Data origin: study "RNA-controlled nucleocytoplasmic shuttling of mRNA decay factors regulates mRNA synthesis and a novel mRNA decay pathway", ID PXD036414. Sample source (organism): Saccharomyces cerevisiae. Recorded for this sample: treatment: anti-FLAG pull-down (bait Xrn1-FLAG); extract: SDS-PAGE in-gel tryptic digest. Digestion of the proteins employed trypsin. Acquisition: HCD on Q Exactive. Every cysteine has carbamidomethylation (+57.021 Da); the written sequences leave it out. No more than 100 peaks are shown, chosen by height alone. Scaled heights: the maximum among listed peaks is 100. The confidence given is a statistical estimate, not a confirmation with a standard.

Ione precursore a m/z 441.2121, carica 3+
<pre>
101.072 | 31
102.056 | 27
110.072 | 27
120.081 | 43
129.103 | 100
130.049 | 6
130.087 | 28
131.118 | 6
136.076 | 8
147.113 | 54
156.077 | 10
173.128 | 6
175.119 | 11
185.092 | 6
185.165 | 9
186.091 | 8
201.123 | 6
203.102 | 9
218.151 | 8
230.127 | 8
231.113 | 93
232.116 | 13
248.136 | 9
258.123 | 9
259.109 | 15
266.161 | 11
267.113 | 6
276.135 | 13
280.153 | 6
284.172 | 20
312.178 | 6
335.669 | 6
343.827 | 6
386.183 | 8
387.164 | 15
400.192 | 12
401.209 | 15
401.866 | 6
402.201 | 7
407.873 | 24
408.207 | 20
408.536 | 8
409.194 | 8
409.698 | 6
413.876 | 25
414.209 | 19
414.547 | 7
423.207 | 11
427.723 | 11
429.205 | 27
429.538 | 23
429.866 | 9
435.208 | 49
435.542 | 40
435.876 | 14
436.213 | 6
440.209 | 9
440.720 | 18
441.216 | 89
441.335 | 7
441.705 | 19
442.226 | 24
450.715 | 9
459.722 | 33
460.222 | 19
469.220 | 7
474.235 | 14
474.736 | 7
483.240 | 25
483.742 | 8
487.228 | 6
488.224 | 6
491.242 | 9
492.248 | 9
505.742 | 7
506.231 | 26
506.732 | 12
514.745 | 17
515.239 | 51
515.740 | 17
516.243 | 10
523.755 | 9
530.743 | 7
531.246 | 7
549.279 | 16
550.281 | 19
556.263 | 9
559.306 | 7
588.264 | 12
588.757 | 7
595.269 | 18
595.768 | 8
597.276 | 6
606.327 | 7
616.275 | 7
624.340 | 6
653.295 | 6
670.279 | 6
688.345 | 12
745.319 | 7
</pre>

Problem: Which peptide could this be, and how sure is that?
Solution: {"QFQTEEM[+15.9949]KHK": "very high"}

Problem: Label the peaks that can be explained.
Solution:
a1	101.072
imm. E	102.056
imm. H	110.072
imm. F	120.081
y1-H2O	129.103
y1-NH3	130.087
y1	147.113
a2	248.136
b2-H2O	258.123
b2-NH3	259.109
y2-H2O	266.161
b2	276.135
y4 2+	280.153
y2	284.172
y5-H2O 2+	335.669
b3-H2O	386.183
b3-NH3	387.164
y6-H2O 2+	400.192
y6 2+	409.194
y6 2+ M+1	409.698
y7-CH4SO 2+	427.723
p-H2O 3+	435.208
p-H2O 3+ M+1	435.542
p-H2O 3+ M+2	435.876
p-H2O 3+ M+3	436.213
y7-H2O 2+	450.715
y7 2+	459.722
y7 2+ M+1	460.222
b4-H2O	487.228
y8-H2O 2+	514.745
y8-NH3 2+	515.239
y8-NH3 2+ M+1	515.740
y8-NH3 2+ M+2	516.243
y8 2+	523.755
y4	559.306
b9 2+	588.264
y9 2+	597.276
b5-H2O	616.275
y5	688.345
b6-H2O	745.319